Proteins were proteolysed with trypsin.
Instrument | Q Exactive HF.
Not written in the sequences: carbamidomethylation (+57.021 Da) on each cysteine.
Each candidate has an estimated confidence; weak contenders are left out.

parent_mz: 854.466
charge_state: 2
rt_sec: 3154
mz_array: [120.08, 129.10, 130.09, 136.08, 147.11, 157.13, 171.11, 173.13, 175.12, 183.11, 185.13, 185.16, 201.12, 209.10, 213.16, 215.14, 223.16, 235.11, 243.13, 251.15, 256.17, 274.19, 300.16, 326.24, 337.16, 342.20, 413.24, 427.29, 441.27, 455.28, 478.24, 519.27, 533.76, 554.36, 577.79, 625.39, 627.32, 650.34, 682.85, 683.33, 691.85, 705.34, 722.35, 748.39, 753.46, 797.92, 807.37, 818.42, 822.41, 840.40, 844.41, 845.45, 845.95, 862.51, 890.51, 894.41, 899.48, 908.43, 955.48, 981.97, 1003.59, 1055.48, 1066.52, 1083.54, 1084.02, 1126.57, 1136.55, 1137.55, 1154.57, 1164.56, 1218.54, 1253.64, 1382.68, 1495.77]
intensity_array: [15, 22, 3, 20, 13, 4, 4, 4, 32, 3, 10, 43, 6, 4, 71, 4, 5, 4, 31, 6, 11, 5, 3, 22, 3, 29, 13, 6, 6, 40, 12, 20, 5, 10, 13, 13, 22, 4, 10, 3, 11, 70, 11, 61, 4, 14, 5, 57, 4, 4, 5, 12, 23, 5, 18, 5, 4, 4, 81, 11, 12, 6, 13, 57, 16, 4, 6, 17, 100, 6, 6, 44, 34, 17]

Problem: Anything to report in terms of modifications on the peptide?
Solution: Modifications to report: none.

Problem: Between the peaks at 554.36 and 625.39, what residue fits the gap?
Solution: Here the gap is 71.03, a match for alanine (A) with its residue mass of 71.04.

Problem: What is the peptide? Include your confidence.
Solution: LVLEVAQHLGENMVR 99%

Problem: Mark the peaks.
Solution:
171.11,int VA
175.12,y1
185.16,a2
213.16,b2
215.14,int LE-CO
223.16,int HL-CO
243.13,int LE
251.15,int HL
274.19,y2
300.16,int EVA
326.24,b3
337.16,int AQH
342.20,int VLE
413.24,int LEVA
427.29,a4
441.27,int VLEV
455.28,b4
478.24,y8 2+
519.27,y4
533.76,y9-NH3 2+
554.36,b5
577.79,y10 2+
625.39,b6
627.32,y11 2+
682.85,y12-H2O 2+
683.33,y12-NH3 2+
691.85,y12 2+
705.34,y6
748.39,y13 2+
753.46,b7
797.92,y14 2+
818.42,y7
845.45,p-H2O 2+
845.95,p-NH3 2+
862.51,a8
890.51,b8
955.48,y8
1003.59,b9
1066.52,y9-NH3
1083.54,y9
1136.55,y10-H2O
1137.55,y10-NH3
1154.57,y10
1253.64,y11
1382.68,y12
1495.77,y13

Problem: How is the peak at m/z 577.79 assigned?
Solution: What appears at m/z 577.79 is y10 2+, namely the last 10 residues (AQHLGENMVR), charge 2+.

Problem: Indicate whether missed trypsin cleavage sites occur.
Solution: No missed sites.